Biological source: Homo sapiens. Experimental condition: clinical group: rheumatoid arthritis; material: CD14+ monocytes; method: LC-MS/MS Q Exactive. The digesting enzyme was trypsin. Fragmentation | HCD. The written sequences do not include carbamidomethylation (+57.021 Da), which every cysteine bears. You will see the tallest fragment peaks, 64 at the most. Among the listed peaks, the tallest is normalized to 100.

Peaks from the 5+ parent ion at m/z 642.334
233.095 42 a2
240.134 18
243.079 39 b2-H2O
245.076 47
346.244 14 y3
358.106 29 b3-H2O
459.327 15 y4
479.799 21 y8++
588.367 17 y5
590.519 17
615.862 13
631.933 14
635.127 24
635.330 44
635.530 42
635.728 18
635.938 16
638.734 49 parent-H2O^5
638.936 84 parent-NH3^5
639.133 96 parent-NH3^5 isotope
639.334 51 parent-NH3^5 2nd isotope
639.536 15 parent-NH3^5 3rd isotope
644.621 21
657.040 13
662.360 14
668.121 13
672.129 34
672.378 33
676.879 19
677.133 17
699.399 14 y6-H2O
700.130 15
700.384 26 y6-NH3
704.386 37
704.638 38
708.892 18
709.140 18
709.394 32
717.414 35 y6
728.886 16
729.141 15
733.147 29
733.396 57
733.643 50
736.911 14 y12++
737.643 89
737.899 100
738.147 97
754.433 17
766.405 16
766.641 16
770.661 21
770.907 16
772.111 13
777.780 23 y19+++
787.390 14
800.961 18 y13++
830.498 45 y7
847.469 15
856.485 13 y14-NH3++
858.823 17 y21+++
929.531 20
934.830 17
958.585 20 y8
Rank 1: EMDEEDKAFKQKQKEEQKKLEELKAK - high
Formula: C138H231N37O48S
Theoretical neutral mass: 3206.6493 Da
Share of listed intensity explained: 37%
Protein's organism: Homo sapiens
Order not fixed by the main ion series: E1-E5, D6-K7, A8-Q13, E15-K18, K24-K26